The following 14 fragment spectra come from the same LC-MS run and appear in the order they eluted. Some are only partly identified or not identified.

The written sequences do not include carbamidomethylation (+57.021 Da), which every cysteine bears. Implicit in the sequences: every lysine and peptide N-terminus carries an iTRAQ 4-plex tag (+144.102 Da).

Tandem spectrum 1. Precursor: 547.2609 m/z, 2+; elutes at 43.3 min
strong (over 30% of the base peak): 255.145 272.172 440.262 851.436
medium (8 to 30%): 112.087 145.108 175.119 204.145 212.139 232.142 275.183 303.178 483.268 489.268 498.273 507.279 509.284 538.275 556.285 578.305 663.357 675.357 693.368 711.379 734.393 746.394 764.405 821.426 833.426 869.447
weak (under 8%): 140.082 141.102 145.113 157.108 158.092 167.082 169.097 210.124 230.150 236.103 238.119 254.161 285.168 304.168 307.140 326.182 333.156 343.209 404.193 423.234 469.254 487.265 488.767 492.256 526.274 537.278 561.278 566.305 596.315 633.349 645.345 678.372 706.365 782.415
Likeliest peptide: SAPSS[Phospho]PAPR (prob. 0.85) or SAPS[Phospho]SPAPR (prob. 0.10)
Explained intensity: 59%
Protein match: DENN domain-containing protein 4B (Dennd4b, Q3U1Y4)
Species: Mus musculus
Peak assignments (first sequence):
- 112.087: imm R-NH3
- 141.102: int AP-CO
- 145.108: whole tag
- 157.108: y1-H2O
- 158.092: y1-NH3
- 169.097: int AP
- 175.119: y1
- 204.145: a1
- 232.142: b1
- 254.161: y2-H2O
- 255.145: y2-NH3
- 272.172: y2
- 275.183: a2
- 285.168: b2-H2O
- 303.178: b2
- 326.182: y3-NH3
- 343.209: y3
- 423.234: y4-NH3
- 440.262: y4
- 469.254: b4-H2O
- 487.265: b4
- 498.273: precursor-H3PO4²⁺
- 509.284: y5-H3PO4
- 556.285: b5-H3PO4
- 596.315: y6-H3PO4
- 693.368: y7-H3PO4
- 764.405: y8-H3PO4
- 821.426: b8-H3PO4

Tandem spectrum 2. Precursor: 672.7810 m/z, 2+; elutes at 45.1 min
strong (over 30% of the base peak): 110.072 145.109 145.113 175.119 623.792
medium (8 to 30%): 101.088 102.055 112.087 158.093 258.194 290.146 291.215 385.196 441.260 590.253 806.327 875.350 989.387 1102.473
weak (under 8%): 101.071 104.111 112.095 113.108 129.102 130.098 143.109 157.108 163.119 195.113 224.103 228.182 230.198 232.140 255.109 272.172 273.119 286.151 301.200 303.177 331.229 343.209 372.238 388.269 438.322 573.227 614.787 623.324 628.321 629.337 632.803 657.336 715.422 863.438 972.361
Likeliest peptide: LNS[Phospho]SENGEDR (prob. 0.98)
Explained intensity: 60%
Protein match: Arginine/serine-rich coiled-coil protein 2 (Rsrc2, A2RTL5)
Species: Mus musculus
Peak assignments:
- 102.055: imm E
- 112.087: imm R-NH3
- 145.109: whole tag
- 157.108: y1-H2O
- 158.093: y1-NH3
- 175.119: y1
- 230.198: a1
- 258.194: b1
- 273.119: y2-NH3
- 290.146: y2
- 372.238: b2
- 441.260: b3-H3PO4
- 573.227: y5-NH3
- 590.253: y5
- 623.792: precursor-H3PO4²⁺
- 657.336: b5-H3PO4
- 806.327: y7
- 875.350: y8-H3PO4
- 989.387: y9-H3PO4

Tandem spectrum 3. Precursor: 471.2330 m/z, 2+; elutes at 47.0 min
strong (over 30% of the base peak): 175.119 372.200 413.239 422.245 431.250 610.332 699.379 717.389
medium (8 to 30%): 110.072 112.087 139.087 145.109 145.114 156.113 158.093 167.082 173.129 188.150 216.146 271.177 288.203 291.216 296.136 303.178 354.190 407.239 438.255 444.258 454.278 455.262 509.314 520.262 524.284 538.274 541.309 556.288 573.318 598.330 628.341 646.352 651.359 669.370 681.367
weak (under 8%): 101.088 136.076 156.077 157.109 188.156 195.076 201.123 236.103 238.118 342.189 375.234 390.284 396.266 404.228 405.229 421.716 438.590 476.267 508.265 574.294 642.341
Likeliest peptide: ASS[Phospho]PSLR (prob. 0.98)
Explained intensity: 41%
Protein match: LIM domain and actin-binding protein 1 (Lima1, Q9ERG0)
Species: Mus musculus
Peak assignments:
- 112.087: imm R-NH3
- 145.109: whole tag
- 157.109: y1-H2O
- 158.093: y1-NH3
- 175.119: y1
- 188.150: a1
- 216.146: b1
- 271.177: y2-NH3
- 288.203: y2
- 303.178: b2
- 372.200: b3-H3PO4
- 375.234: y3
- 422.245: precursor-H3PO4²⁺
- 454.278: y4-H2O
- 455.262: y4-NH3
- 541.309: y5-H3PO4
- 556.288: b5-H3PO4
- 628.341: y6-H3PO4
- 669.370: b6-H3PO4

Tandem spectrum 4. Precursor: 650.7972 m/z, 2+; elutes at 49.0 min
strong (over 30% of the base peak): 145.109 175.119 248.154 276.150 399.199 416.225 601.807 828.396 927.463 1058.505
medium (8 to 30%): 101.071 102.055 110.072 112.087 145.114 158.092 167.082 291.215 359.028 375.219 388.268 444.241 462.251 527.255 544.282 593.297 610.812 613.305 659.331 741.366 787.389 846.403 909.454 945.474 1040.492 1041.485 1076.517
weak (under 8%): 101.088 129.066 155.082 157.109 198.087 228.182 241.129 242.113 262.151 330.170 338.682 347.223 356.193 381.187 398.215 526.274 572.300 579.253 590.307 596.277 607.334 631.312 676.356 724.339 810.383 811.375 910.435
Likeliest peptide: MVSQS[Phospho]QPGSR (prob. 0.99)
Explained intensity: 66%
Protein match: CLIP-associating protein 2 (Clasp2, Q8BRT1)
Species: Mus musculus
Peak assignments:
- 101.071: imm Q
- 112.087: imm R-NH3
- 145.109: whole tag
- 155.082: int PG
- 157.109: y1-H2O
- 158.092: y1-NH3
- 175.119: y1
- 242.113: int PGS
- 248.154: a1
- 262.151: y2
- 276.150: b1
- 347.223: a2
- 375.219: b2
- 398.215: y4-H2O
- 399.199: y4-NH3
- 416.225: y4
- 444.241: b3-H2O
- 462.251: b3
- 526.274: y5-H2O
- 527.255: y5-NH3
- 544.282: y5
- 572.300: b4-H2O
- 590.307: b4
- 601.807: precursor-H3PO4²⁺
- 613.305: y6-H3PO4
- 659.331: b5-H3PO4
- 741.366: y7-H3PO4
- 787.389: b6-H3PO4
- 828.396: y8-H3PO4
- 927.463: y9-H3PO4

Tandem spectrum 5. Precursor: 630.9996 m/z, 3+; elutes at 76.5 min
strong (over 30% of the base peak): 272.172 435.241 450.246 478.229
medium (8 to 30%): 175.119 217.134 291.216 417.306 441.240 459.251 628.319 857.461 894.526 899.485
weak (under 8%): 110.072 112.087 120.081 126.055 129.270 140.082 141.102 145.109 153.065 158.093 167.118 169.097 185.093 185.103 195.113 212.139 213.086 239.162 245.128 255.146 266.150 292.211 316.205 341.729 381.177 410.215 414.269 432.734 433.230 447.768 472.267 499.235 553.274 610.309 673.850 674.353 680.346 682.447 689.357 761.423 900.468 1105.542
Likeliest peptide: KPPAPDPFARSS[Phospho]PR (prob. 0.85) or something unlisted (prob. 0.15)
Explained intensity: 65%
Protein match: Rho-associated protein kinase 2 (Rock2, P70336)
Species: Mus musculus
Peak assignments:
- 112.087: imm R-NH3
- 120.081: imm F
- 141.102: int PA-CO
- 145.109: whole tag
- 158.093: y1-NH3
- 167.118: int PP-CO
- 169.097: int PA
- 175.119: y1
- 185.093: int PD-CO
- 195.113: int PP
- 213.086: int PD
- 217.134: int PF-CO
- 245.128: int PF
- 255.146: y2-NH3
- 266.150: int PPA
- 272.172: y2
- 341.729: b4²⁺
- 381.177: int PAPD
- 417.306: b1
- 447.768: b6²⁺
- 450.246: y8-H3PO4²⁺
- 472.267: int PFAR
- 478.229: int PPAPD
- 499.235: y8²⁺
- 682.447: b4
- 761.423: b12-H3PO4²⁺
- 894.526: b6
- 899.485: y8-H3PO4

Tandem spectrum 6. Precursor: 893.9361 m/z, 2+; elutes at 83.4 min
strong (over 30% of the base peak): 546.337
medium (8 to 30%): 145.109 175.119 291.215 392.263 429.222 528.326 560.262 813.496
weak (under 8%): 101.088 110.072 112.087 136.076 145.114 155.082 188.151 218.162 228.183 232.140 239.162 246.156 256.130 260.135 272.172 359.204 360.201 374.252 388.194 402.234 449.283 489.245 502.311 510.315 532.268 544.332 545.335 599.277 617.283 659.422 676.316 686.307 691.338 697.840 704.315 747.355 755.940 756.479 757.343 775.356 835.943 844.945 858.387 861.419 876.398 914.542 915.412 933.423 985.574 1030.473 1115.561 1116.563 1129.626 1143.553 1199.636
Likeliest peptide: TNS[Phospho]MGSATGPLPGTK (prob. 0.99)
Explained intensity: 72%
Peak assignments:
- 145.109: whole tag
- 155.082: int GP
- 218.162: a1
- 246.156: b1
- 256.130: int TGP
- 291.215: y1
- 360.201: b2
- 374.252: y2-H2O
- 392.263: y2
- 429.222: b3-H3PO4
- 449.283: y3
- 528.326: y4-H2O
- 546.337: y4
- 560.262: b4-H3PO4
- 617.283: b5-H3PO4
- 659.422: y5
- 704.315: b6-H3PO4
- 756.479: y6
- 775.356: b7-H3PO4
- 813.496: y7
- 844.945: precursor-H3PO4²⁺
- 876.398: b8-H3PO4
- 914.542: y8
- 933.423: b9-H3PO4
- 985.574: y9
- 1030.473: b10-H3PO4
- 1129.626: y11
- 1143.553: b11-H3PO4

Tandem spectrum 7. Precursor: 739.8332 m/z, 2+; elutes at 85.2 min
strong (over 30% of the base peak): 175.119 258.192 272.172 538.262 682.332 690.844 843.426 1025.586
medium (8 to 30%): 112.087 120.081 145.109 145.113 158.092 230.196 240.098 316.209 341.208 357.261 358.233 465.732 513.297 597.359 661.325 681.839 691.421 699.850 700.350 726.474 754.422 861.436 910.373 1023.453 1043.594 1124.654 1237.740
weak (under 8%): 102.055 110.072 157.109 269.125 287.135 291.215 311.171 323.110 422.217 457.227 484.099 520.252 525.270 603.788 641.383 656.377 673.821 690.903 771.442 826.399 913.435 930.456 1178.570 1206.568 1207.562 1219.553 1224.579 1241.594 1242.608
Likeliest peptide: GRLGS[Phospho]MDSFER (prob. 0.99)
Explained intensity: 45%
Protein match: TBC1 domain family member 4 (Tbc1d4, Q8BYJ6)
Species: Mus musculus
Peak assignments:
- 102.055: imm E
- 112.087: imm R-NH3
- 120.081: imm F
- 145.109: whole tag
- 157.109: y1-H2O
- 158.092: y1-NH3
- 175.119: y1
- 287.135: y2-NH3
- 341.208: b2-NH3
- 358.233: b2
- 422.217: b7-H3PO4²⁺
- 465.732: b8-H3PO4²⁺
- 520.252: y4-H2O
- 538.262: y4
- 597.359: b5-H3PO4
- 603.788: b10-H3PO4²⁺
- 690.844: precursor-H3PO4²⁺
- 843.426: b7-H3PO4
- 910.373: y8-H3PO4
- 930.456: b8-H3PO4
- 1023.453: y9-H3PO4
- 1206.568: b10-H3PO4
- 1207.562: b10-H3PO4+i

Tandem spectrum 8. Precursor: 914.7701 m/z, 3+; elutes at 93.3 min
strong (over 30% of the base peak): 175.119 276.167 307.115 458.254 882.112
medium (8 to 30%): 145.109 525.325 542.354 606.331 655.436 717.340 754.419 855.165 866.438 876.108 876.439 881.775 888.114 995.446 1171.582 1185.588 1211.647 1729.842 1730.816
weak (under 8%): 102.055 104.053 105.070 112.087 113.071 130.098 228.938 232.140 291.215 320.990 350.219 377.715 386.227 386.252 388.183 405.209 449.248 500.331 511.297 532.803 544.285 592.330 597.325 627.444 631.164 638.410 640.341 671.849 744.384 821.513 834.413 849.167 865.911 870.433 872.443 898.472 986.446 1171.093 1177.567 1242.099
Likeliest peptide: LQRLPS[Phospho]SSSEMGSQDGSPLRETR (prob. 0.35) or LQRLPSS[Phospho]SSEMGSQDGSPLRETR (prob. 0.25) or LQRLPSSS[Phospho]SEMGSQDGSPLRETR (prob. 0.25) or LQRLPSSSS[Phospho]EMGSQDGSPLRETR (prob. 0.10)
Protein match: Glutathione hydrolase 7 (Ggt7, Q99JP7)
Species: Mus musculus
Peak assignments (first sequence):
- 102.055: imm E
- 104.053: imm M
- 112.087: imm R-NH3
- 145.109: whole tag
- 175.119: y1
- 276.167: y2
- 377.715: y6-NH3²⁺
- 386.227: y6²⁺
- 386.252: b2
- 388.183: y3-NH3
- 405.209: y3
- 449.248: y8-H2O²⁺
- 458.254: y8²⁺
- 525.325: b3-NH3
- 542.354: b3
- 544.285: y4-NH3
- 606.331: b10-H3PO4²⁺
- 627.444: a4
- 638.410: b4-NH3
- 655.436: b4
- 671.849: b11-H3PO4²⁺
- 717.340: y13²⁺
- 754.419: y6-NH3
- 821.513: b6-H3PO4
- 882.112: precursor-H3PO4³⁺
- 898.472: y8-NH3
- 995.446: y19-H3PO4²⁺
- 1211.647: b10-H3PO4
- 1729.842: b15-H3PO4

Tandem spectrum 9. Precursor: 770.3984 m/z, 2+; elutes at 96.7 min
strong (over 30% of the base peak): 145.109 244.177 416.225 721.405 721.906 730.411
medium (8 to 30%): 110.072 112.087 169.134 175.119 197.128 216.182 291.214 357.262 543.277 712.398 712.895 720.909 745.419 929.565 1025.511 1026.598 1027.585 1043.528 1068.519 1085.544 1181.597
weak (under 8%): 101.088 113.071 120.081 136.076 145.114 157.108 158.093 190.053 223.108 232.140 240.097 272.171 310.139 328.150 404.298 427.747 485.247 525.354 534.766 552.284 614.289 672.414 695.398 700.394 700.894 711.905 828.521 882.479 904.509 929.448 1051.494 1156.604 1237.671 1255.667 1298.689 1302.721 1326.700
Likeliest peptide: VLPAFRES[Phospho]PSGR (prob. 0.99)
Explained intensity: 55%
Protein match: Signal-induced proliferation-associated 1-like protein 1 (Sipa1l1, Q8C0T5)
Species: Mus musculus
Peak assignments:
- 112.087: imm R-NH3
- 120.081: imm F
- 145.109: whole tag
- 157.108: y1-H2O
- 158.093: y1-NH3
- 175.119: y1
- 216.182: a1
- 232.140: y2
- 244.177: b1
- 357.262: b2
- 416.225: y4
- 485.247: y5-H3PO4
- 525.354: b4
- 543.277: y10-H3PO4²⁺
- 614.289: y6-H3PO4
- 672.414: b5
- 721.405: precursor-H3PO4²⁺
- 721.906: precursor-H3PO4²⁺+i
- 828.521: b6
- 1085.544: y10-H3PO4

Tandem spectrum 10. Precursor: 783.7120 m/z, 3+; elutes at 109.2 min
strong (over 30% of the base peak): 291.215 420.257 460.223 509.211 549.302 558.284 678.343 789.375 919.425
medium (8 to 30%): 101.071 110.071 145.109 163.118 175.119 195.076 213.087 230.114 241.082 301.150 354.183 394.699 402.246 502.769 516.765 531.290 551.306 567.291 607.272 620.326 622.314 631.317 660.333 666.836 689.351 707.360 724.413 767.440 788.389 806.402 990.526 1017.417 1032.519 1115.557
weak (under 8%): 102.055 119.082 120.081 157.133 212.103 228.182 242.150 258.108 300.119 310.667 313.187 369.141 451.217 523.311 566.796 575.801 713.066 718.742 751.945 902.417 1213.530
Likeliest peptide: RSYS[Phospho]SPDITQALQEEEK (prob. 0.80) or RSYSS[Phospho]PDITQALQEEEK (prob. 0.15)
Protein match: Ubiquitin carboxyl-terminal hydrolase 8 (Usp8, Q80U87)
Species: Mus musculus
Peak assignments (first sequence):
- 101.071: imm Q
- 102.055: imm E
- 145.109: whole tag
- 212.103: int TQ-H2O
- 213.087: int PD
- 230.114: int TQ
- 242.150: int LQ
- 258.108: int QE
- 291.215: y1
- 300.119: int SPD
- 301.150: int TQA
- 310.667: b4-H3PO4²⁺
- 313.187: int QAL
- 354.183: b5-H3PO4²⁺
- 394.699: y5-H2O²⁺
- 402.246: y2-H2O
- 420.257: y2
- 460.223: b7-H3PO4²⁺
- 509.211: b7²⁺
- 516.765: b8-H3PO4²⁺
- 523.311: a3
- 531.290: y3-H2O
- 549.302: y3
- 551.306: b3
- 567.291: b9-H3PO4²⁺
- 607.272: b9-H2O²⁺
- 620.326: b4-H3PO4
- 631.317: b10-H3PO4²⁺
- 660.333: y4-H2O
- 666.836: b11-H3PO4²⁺
- 678.343: y4
- 707.360: b5-H3PO4
- 788.389: y5-H2O
- 789.375: y5-NH3
- 806.402: y5
- 990.526: y7
- 1017.417: b7
- 1032.519: b8-H3PO4
- 1213.530: b9-H2O

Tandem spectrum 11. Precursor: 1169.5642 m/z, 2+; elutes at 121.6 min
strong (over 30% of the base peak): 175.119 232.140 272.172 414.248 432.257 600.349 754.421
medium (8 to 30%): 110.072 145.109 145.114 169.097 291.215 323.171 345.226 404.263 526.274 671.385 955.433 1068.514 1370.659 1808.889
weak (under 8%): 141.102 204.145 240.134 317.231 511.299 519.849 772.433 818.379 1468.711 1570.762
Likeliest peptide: SLSPAATVTAELHYEQGS[Phospho]PR (prob. 0.99)
Explained intensity: 91%
Protein match: Phospholipid transfer protein C2CD2L (C2cd2l, Q80X80)
Species: Mus musculus
Peak assignments:
- 110.072: imm H
- 141.102: int PA-CO
- 145.109: whole tag
- 169.097: int PA
- 175.119: y1
- 204.145: a1
- 232.140: b1
- 240.134: int PAA
- 272.172: y2
- 317.231: a2
- 345.226: b2
- 404.263: a3
- 414.248: b3-H2O
- 432.257: b3
- 511.299: b4-H2O
- 526.274: y5-H3PO4
- 600.349: b5
- 671.385: b6
- 754.421: b7-H2O
- 772.433: b7
- 818.379: y7-H3PO4
- 955.433: y8-H3PO4
- 1068.514: y9-H3PO4
- 1468.711: y13-H3PO4
- 1808.889: y17-H3PO4

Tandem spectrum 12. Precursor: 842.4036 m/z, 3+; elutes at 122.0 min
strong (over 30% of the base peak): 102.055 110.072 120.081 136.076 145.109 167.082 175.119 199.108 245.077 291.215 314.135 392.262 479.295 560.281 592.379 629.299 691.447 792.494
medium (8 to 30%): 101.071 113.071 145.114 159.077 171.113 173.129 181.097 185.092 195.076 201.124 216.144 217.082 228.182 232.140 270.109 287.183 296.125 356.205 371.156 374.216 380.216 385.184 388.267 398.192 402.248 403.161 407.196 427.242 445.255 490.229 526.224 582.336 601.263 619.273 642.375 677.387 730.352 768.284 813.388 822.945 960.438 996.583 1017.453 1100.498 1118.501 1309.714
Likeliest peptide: AASADS[Phospho]TTEGTPTDGFTVLSTK (prob. 0.65) or AASADST[Phospho]TEGTPTDGFTVLSTK (prob. 0.20) or AASADSTT[Phospho]EGTPTDGFTVLSTK (prob. 0.10)
Protein match: Core histone macro-H2A.1 (Macroh2a1, Q9QZQ8)
Species: Mus musculus
Peak assignments (first sequence):
- 102.055: imm E
- 120.081: imm F
- 145.109: whole tag
- 159.077: int AS
- 171.113: int TP-CO
- 173.129: int TV-CO
- 181.097: int TP-H2O
- 199.108: int TP
- 201.124: int TV
- 216.144: b1
- 217.082: int TD
- 287.183: b2
- 291.215: y1
- 296.125: int PTD-H2O
- 314.135: int PTD
- 356.205: b3-H2O
- 371.156: int PTDG
- 374.216: b3
- 392.262: y2
- 427.242: b4-H2O
- 445.255: b4
- 479.295: y3
- 560.281: b5
- 592.379: y4
- 619.273: int PTDGFT
- 629.299: b6-H3PO4
- 691.447: y5
- 730.352: b7-H3PO4
- 792.494: y6
- 960.438: b9-H3PO4
- 996.583: y8
- 1017.453: b10-H3PO4
- 1118.501: b11-H3PO4
- 1309.714: y11

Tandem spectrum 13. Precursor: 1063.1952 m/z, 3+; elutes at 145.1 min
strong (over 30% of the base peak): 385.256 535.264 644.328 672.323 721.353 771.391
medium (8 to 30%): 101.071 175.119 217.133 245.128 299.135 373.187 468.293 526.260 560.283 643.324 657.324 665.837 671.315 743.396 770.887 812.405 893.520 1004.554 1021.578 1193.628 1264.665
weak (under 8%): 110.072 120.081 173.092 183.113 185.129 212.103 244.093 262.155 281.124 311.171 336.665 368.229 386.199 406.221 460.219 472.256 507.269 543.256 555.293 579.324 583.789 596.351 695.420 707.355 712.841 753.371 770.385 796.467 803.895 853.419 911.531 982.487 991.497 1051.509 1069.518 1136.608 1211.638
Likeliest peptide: FGGEHVPNSPFQVTALAGDQPTVQT[Phospho]PLR (prob. 0.99)
Explained intensity: 89%
Protein match: Filamin-A (Flna, Q8BTM8)
Species: Mus musculus
Peak assignments:
- 101.071: imm Q
- 110.072: imm H
- 120.081: imm F
- 173.092: int TA
- 175.119: y1
- 185.129: int AL
- 212.103: int PN
- 217.133: int PF-CO
- 244.093: int DQ
- 245.128: int PF
- 281.124: int PNS-H2O
- 299.135: int PNS
- 311.171: int VPN
- 336.665: b5²⁺
- 368.229: y3-NH3
- 373.187: int PFQ
- 385.256: y3
- 386.199: b6²⁺
- 406.221: b3
- 460.219: int SPFQ
- 468.293: y4-H3PO4
- 472.256: int PFQV
- 507.269: a4
- 526.260: b9-H2O²⁺
- 535.264: b4
- 543.256: int PNSPF
- 560.283: y9²⁺
- 583.789: b10²⁺
- 596.351: y5-H3PO4
- 644.328: a5
- 657.324: b11²⁺
- 671.315: int PNSPFQ
- 672.323: b5
- 695.420: y6-H3PO4
- 712.841: b12-NH3²⁺
- 721.353: b12²⁺
- 743.396: a6
- 770.887: b13²⁺
- 771.391: b6
- 796.467: y7-H3PO4
- 812.405: b14-H2O²⁺
- 893.520: y8-H3PO4
- 982.487: b8
- 991.497: y8
- 1021.578: y9-H3PO4
- 1051.509: b9-H2O
- 1069.518: b9
- 1136.608: y10-H3PO4
- 1193.628: y11-H3PO4
- 1264.665: y12-H3PO4

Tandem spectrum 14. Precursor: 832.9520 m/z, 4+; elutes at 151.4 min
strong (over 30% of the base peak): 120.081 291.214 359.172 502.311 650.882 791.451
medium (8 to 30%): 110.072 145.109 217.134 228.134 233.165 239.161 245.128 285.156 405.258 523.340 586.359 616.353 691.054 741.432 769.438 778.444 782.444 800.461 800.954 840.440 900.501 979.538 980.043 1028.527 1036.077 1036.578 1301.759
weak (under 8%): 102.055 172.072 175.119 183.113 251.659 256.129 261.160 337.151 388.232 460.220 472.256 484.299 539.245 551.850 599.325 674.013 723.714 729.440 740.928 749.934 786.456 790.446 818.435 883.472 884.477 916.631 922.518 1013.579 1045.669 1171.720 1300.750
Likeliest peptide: KQKVEGS[Phospho]EPTTPFNLFIGNLNPNK (prob. 0.98)
Explained intensity: 78%
Protein match: Nucleolin (Ncl, P09405)
Species: Mus musculus
Peak assignments:
- 102.055: imm E
- 120.081: imm F
- 145.109: whole tag
- 172.072: int GN
- 217.134: int PF-CO
- 228.134: int NL
- 233.165: int LF-CO
- 245.128: int PF
- 251.659: y3²⁺
- 261.160: int LF
- 285.156: int IGN
- 291.214: y1
- 359.172: int PFN
- 388.232: y2-NH3
- 405.258: y2
- 460.220: int TPFN
- 472.256: int PFNL
- 484.299: y3-H2O
- 502.311: y3
- 523.340: b5²⁺
- 551.850: b6²⁺
- 586.359: b7-H3PO4²⁺
- 599.325: y4-NH3
- 616.353: y4
- 650.882: b8-H3PO4²⁺
- 723.714: b15³⁺
- 729.440: y5
- 749.934: b10-H3PO4²⁺
- 800.461: b11-H3PO4²⁺
- 840.440: b11-H2O²⁺
- 883.472: y7-NH3
- 900.501: y7
- 916.631: b4
- 922.518: b13-H3PO4²⁺
- 979.538: b14-H3PO4²⁺
- 980.043: b14-H3PO4²⁺+i
- 1013.579: y8
- 1028.527: b14²⁺
- 1036.077: b15-H3PO4²⁺
- 1036.578: b15-H3PO4²⁺+i
- 1045.669: b5
- 1171.720: b7-H3PO4
- 1300.750: b8-H3PO4
- 1301.759: b8-H3PO4+i

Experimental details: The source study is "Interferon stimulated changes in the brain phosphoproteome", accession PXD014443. The sample is from Mus musculus. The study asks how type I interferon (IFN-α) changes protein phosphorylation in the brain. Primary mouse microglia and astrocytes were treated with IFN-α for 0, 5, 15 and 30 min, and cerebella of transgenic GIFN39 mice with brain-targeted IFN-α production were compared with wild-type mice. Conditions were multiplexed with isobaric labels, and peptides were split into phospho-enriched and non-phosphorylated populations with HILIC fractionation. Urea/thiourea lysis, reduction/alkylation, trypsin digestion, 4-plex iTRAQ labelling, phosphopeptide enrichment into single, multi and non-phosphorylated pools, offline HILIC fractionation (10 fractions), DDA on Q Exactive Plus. Experimental condition: material: primary astrocytes; extract: singly phosphorylated peptides; fraction: 2. Digestion of the proteins employed trypsin.